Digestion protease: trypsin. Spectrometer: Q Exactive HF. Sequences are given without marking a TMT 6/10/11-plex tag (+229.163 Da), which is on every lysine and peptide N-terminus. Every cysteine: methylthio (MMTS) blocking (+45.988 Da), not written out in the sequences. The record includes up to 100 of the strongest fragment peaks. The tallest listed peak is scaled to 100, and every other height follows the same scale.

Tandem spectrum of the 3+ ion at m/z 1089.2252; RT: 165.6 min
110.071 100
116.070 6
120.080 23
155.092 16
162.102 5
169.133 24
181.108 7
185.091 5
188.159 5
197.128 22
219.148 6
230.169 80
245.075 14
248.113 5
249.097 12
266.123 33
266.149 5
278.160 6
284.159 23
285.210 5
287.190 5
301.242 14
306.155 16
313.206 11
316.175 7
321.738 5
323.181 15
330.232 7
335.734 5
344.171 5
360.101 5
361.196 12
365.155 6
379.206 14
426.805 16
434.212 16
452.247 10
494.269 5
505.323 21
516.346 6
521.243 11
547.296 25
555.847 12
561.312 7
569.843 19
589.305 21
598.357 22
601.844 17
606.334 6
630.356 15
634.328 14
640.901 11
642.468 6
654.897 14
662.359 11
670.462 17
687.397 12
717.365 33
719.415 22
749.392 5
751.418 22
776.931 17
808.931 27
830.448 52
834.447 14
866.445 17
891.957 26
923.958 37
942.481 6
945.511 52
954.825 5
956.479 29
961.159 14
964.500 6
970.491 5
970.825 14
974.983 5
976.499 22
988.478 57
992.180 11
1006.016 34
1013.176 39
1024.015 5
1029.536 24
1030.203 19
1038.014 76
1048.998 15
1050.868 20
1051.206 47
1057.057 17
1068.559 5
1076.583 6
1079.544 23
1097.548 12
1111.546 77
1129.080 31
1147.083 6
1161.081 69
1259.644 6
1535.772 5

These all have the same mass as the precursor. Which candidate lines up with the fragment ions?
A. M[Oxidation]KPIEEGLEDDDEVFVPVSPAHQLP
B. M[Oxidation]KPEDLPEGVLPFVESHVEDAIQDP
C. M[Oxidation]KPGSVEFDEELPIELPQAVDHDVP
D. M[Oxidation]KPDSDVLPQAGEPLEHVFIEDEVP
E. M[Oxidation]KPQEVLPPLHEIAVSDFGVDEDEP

Best fit: A
b and y ions that find a matching peak: 15 for A, 1 for B, 1 for C, 1 for D and 1 for E.

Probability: 0.99
Annotation: 116.07 (y1 +P), 494.27 (y4 +HQL), 662.36 (y6 +PA), 749.39 (y7 +S), 945.51 (y9 +PV), 601.84 (b6++), 630.36 (b7++ +G), 751.42 (b9++ +LE), 808.93 (b10++ +D), 866.45 (b11++ +D), 923.96 (b12++ +D), 988.48 (b13++ +E), 1038.01 (b14++ +V), 1111.55 (b15++ +F), 1161.08 (b16++ +V), 830.45 (y8-H2O), 670.46 (b2-CH4SO), 266.15 (internal-PVS-H2O), 284.16 (internal-PVS), 306.16 (internal-PAH), 360.10 (internal-EDD), 379.21 (internal-HQL), 434.21 (internal-PAHQ), 452.25 (internal-PVSPA), 547.30 (internal-PAHQL), 589.31 (internal-PVSPAH), 110.07 (imm(H)), 120.08 (imm(F)), 230.17 (intact tag)